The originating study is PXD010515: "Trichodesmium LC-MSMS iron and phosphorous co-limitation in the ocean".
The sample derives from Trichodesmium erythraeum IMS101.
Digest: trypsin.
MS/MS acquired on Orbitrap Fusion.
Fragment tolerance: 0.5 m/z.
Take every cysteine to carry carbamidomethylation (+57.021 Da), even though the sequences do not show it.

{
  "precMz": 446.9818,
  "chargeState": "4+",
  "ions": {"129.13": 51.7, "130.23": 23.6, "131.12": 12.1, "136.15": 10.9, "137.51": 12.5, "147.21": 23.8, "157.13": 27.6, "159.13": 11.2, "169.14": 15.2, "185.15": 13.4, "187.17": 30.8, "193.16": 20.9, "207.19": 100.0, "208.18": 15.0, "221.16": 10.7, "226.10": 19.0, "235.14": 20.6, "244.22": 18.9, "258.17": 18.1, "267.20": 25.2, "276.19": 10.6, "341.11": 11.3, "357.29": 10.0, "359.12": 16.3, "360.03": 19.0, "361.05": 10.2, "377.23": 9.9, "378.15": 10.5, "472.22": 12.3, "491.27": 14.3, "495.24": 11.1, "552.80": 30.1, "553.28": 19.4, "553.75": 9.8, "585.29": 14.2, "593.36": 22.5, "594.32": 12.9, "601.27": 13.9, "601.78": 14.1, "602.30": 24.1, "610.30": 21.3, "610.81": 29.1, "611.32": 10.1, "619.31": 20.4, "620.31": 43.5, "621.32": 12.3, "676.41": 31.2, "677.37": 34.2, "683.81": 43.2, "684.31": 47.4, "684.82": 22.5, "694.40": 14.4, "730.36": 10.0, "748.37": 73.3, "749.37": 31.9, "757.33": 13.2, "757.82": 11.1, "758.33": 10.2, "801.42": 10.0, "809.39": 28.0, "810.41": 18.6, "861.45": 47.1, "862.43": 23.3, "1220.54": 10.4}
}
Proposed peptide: IASFFDDKIKENTEK (prob. 0.99)
PTMs: none | Formula: C80H125N19O27 | Calculated mass: 1783.8992 Da | Explained intensity: 43% | Cleavages seen: 13 of 14 | Neutral mass: 1783.898 Da | Order not fixed by the main ion series: I1-A2
Interpreted peaks:
129.13,y1-18
147.21,y1
157.13,a2
185.15,b2
244.22,a3
258.17,y2-18
276.19,y2
359.12,y3-18
377.23,y3
491.27,y4
495.24,y8(2+)
552.80,y9(2+)
602.30,y5-18
610.81,y10(2+)
620.31,y5
621.32,y5 iso1
684.31,y11(2+)
730.36,y6-18
748.37,y6
749.37,y6 iso1
757.33,y12(2+)
861.45,y7
862.43,y7 iso1